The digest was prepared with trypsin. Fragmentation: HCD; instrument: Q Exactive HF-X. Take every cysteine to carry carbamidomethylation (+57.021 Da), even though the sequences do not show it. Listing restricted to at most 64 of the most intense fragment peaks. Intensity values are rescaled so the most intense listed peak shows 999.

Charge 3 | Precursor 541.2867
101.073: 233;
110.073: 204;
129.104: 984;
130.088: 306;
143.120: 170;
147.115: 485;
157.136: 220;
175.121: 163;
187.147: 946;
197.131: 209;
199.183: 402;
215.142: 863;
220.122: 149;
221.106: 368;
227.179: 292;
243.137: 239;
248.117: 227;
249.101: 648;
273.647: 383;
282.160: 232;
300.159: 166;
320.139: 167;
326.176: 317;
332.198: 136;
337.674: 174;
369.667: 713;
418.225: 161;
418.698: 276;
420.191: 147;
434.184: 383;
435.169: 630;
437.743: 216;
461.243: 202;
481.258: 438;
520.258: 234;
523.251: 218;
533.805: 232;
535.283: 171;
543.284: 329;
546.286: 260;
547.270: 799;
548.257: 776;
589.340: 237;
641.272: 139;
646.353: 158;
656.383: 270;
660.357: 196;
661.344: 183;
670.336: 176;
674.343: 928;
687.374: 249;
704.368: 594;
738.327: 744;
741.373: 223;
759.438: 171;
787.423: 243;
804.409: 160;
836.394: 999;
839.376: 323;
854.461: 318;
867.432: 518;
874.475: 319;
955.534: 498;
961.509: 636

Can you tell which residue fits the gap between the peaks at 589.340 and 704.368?
The spacing comes out at 115.028. That corresponds to aspartate (D), residue mass 115.027.

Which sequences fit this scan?
(pyro)-QHADLISGIDKENAK (0.99)

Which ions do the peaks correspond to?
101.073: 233 imm(Q);
110.073: 204 imm(H);
129.104: 984 y1-H2O;
130.088: 306 y1-NH3;
143.120: 170 ?;
147.115: 485 y1;
157.136: 220 ?;
175.121: 163 ?;
187.147: 946 ?;
197.131: 209 ?;
199.183: 402 ?;
215.142: 863 ?;
220.122: 149 ?;
221.106: 368 a2;
227.179: 292 ?;
243.137: 239 ?;
248.117: 227 ?;
249.101: 648 b2;
273.647: 383 ?;
282.160: 232 ?;
300.159: 166 internal ADL;
320.139: 167 b3;
326.176: 317 ?;
332.198: 136 y3;
337.674: 174 ?;
369.667: 713 ?;
418.225: 161 ?;
418.698: 276 ?;
420.191: 147 ?;
434.184: 383 ?;
435.169: 630 b4;
437.743: 216 y8++;
461.243: 202 y4;
481.258: 438 y9++;
520.258: 234 a5;
523.251: 218 ?;
533.805: 232 ?;
535.283: 171 p-H2O+++;
543.284: 329 ?;
546.286: 260 ?;
547.270: 799 ?;
548.257: 776 b5;
589.340: 237 y5;
641.272: 139 ?;
646.353: 158 ?;
656.383: 270 ?;
660.357: 196 ?;
661.344: 183 b6;
670.336: 176 ?;
674.343: 928 ?;
687.374: 249 y13++;
704.368: 594 y6;
738.327: 744 ?;
741.373: 223 ?;
759.438: 171 ?;
787.423: 243 ?;
804.409: 160 ?;
836.394: 999 ?;
839.376: 323 ?;
854.461: 318 ?;
867.432: 518 ?;
874.475: 319 y8;
955.534: 498 ?;
961.509: 636 y9